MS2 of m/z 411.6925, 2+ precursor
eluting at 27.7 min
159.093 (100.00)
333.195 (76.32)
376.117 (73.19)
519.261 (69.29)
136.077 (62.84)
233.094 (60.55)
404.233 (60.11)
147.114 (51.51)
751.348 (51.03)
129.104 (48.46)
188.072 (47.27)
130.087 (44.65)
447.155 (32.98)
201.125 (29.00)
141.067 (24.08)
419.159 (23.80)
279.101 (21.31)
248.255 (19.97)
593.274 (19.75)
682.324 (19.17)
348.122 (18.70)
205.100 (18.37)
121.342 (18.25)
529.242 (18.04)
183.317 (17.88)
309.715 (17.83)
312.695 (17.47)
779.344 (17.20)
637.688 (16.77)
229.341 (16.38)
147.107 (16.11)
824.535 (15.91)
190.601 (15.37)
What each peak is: y1+ +K 147.114 | y2+ +W 333.195 | y3+ +A 404.233 | y4+ +D 519.261 | y5+ +Y 682.324 | y6+ +S[-18.0106] 751.348 | b2+ +AS[-18.0106] 141.067 | b4+ +YD 419.159 | y1-H2O+ 129.104 | y1-NH3+ 130.087 | int. S[-18.0106]Y-CO 205.100 | int. S[-18.0106]Y 233.094 | int. YD 279.101 | int. S[-18.0106]YD 348.122 | Imm-Y 136.077 | Imm-W 159.093
Suggested sequence: AS[-18.0106]YDAWK, probability 90%
Molecular formula: C39H51N9O11
Monoisotopic mass: 821.3708 Da
Mass error: -0.4 ppm
Neutral mass: 821.370 Da

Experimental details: Peptides were generated by digestion with trypsin. The instrument was Orbitrap Exploris 480, and the fragmentation method was HCD.